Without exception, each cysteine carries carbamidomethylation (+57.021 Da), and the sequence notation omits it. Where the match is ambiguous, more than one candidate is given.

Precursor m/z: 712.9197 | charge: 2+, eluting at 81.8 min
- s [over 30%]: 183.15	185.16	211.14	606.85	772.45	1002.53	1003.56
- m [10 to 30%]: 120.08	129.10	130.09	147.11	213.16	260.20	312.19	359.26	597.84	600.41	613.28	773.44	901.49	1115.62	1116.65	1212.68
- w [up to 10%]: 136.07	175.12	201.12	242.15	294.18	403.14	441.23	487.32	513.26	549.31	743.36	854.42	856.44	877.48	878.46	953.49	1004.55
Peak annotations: y1-H2O 129.10 | y1-NH3 130.09 | y1 147.11 | int. PL-CO 183.15 | a2 185.16 | int. PL 211.14 | b2 213.16 | int. IQ 242.15 | y2 260.20 | int. PLT-H2O 294.18 | int. PLT 312.19 | y3 359.26 | int. TEGD 403.14 | int. PLTE 441.23 | y4 487.32 | y10-H2O^2 549.31 | y11-H2O^2 597.84 | y5 600.41 | y11^2 606.85 | int. PLTEGD 613.28 | y7 772.45 | y8 901.49 | y9 1002.53 | y10 1115.62 | y11 1212.68
Hits:
1) IVPLTEGDIQVLK (prob. 99%)
Modified residues: none
Calculated monoisotopic mass: 1423.8286 Da
Intensity explained: 82%
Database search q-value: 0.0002
From protein: 26S proteasome regulatory subunit 7 homolog (RPT1, P33299)
Protein's organism: Saccharomyces cerevisiae
Measured neutral mass: 1423.825 Da

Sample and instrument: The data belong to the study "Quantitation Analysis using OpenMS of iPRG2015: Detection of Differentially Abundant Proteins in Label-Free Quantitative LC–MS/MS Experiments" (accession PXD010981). The origin of the sample is Saccharomyces cerevisiae. Sample details: strain: S288c (ATCC 204508); material: tryptic digest of whole cells with spiked-in protein digests; spike-in mixture: sample 1. Protease used: trypsin. For these measurements the instrument was Q Exactive and fragmentation was done by HCD.